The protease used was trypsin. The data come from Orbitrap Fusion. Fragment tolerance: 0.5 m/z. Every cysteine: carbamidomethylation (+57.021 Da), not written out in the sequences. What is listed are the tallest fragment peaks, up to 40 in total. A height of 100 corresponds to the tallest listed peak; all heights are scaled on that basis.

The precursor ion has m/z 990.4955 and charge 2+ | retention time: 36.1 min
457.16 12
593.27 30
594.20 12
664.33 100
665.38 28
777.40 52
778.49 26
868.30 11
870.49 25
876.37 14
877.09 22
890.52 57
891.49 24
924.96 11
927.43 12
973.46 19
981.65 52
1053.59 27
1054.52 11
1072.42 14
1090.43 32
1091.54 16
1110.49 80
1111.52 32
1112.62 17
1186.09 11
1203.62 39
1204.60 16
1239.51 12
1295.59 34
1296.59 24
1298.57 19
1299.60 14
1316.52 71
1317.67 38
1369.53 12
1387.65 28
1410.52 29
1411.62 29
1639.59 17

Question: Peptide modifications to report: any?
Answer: No.

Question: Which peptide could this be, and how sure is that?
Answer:
  DILDLDGQGYLIADETTK (prob. 0.99)

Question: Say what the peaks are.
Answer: y5+ = 593.27; y6+ = 664.33; y7+ = 777.40; y8+ = 890.52; y9+ = 1053.59; y10+ = 1110.49; y12+ = 1295.59; y13+ = 1410.52; y16++ = 876.37; b4+ = 457.16; b8+ = 870.49; b9+ = 927.43; b10+ = 1090.43; b11+ = 1203.62; b12+ = 1316.52; b13+ = 1387.65; b10-H2O+ = 1072.42; b12-H2O+ = 1298.57; precursor-H2O++ = 981.65; y5+ 13C = 594.20; y6+ 13C = 665.38; y7+ 13C = 778.49; y8+ 13C = 891.49; y9+ 13C = 1054.52; b10+ 13C = 1091.54; y10+ 13C = 1111.52; b11+ 13C = 1204.60; y12+ 13C = 1296.59; b12+ 13C = 1317.67; y13+ 13C = 1411.62

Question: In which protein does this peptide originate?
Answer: Thioredoxin reductase (B2M23_00635, A0AAC9QR05), residues 249 to 266 (not unique: other genes encoding it, 1).

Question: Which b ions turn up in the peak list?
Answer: b4, b8, b9, b10, b11, b12 and b13.

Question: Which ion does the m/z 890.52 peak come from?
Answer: m/z 890.52 is due to y8+, that is, the last 8 residues (LIADETTK), charge 1+.

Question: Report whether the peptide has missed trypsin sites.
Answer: No, none.